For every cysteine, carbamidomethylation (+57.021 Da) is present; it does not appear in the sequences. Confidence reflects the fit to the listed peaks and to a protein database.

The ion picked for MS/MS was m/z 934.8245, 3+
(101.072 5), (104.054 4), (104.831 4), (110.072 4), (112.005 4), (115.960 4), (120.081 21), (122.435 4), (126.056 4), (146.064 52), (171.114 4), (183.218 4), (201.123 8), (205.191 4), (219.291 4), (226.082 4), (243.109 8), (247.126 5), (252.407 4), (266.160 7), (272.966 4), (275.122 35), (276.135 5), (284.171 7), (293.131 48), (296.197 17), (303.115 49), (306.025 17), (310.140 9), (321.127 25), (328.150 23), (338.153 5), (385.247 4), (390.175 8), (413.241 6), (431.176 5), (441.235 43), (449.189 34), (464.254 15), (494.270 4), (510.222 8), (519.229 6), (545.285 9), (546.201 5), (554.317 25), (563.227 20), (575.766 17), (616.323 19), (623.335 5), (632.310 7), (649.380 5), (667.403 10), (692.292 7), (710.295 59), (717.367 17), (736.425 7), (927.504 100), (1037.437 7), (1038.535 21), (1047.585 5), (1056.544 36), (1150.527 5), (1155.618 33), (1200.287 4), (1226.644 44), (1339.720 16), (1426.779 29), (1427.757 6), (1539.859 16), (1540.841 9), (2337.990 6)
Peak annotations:
ion	m/z
immonium Q	101.072
immonium M	104.054
immonium H	110.072
immonium F	120.081
a1+	146.064
AV internal	171.114
LS internal	201.123
QN internal	243.109
y2-H2O+	266.160
FQ internal	276.135
y2+	284.171
a2+	293.131
b2-H2O+	303.115
PTE-H2O internal	310.140
b2+	321.127
PTE internal	328.150
LSLA internal	385.247
FQN internal	390.175
LAVE internal	413.241
b3-H2O+	431.176
PTEL internal	441.235
b3+	449.189
y8++	464.254
y4+	545.285
b4-NH3+	546.201
PTELL internal	554.317
b4+	563.227
y5+	616.323
PTELLL internal	667.403
b5-H2O+	692.292
b5+	710.295
y6+	717.367
y8+	927.504
b8+	1037.437
y9-H2O+	1038.535
y9+	1056.544
b9+	1150.527
y10+	1155.618
y11+	1226.644
y12+	1339.720
y13+	1426.779
y14+	1539.859
Proposed peptides:
1. (+26)-M(ox)FQNFPTELLLSLAVEPLTANFHK, leaning, 80%
Precursor neutral mass: 2801.452 Da

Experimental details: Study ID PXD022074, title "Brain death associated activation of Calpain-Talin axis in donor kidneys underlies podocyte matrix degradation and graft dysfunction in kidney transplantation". The biological source of the sample is Homo sapiens. Sample conditions: run type: fraction series; material: kidney cortex biopsy, pooled; fraction: gel slice 17. Proteins were proteolysed with trypsin. Tandem mass spectra were obtained on Q Exactive HF.